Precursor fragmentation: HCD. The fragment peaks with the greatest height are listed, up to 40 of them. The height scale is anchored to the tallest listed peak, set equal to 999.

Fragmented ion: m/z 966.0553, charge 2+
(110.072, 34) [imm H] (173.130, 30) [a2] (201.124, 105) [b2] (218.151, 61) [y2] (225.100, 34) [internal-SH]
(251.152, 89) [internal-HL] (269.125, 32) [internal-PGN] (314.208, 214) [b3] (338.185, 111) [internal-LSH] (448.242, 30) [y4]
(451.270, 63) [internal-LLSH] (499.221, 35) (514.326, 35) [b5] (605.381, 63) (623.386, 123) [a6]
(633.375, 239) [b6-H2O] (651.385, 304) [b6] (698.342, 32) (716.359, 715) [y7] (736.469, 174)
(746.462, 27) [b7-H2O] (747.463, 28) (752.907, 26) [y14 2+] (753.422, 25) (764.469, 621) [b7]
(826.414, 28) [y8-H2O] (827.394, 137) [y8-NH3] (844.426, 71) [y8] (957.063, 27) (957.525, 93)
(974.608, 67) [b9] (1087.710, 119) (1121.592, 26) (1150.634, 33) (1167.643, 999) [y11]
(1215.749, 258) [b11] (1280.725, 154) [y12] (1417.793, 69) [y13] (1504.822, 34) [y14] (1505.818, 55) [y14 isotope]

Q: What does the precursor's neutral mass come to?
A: 1930.096 Da = 2 × (m/z − 1.00728).

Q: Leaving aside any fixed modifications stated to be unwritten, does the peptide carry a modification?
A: The answer is no.

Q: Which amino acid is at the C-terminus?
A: K, lysine.

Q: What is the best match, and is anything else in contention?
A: SLLLSHLPLLQPGNTEAK
Estimated probability: 99%

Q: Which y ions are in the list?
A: y2, y4, y7, y8, y11, y12, y13 and y14.

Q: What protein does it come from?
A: Protein Smaug homolog 2 (SAMD4B, Q5PRF9), residues 81 to 98.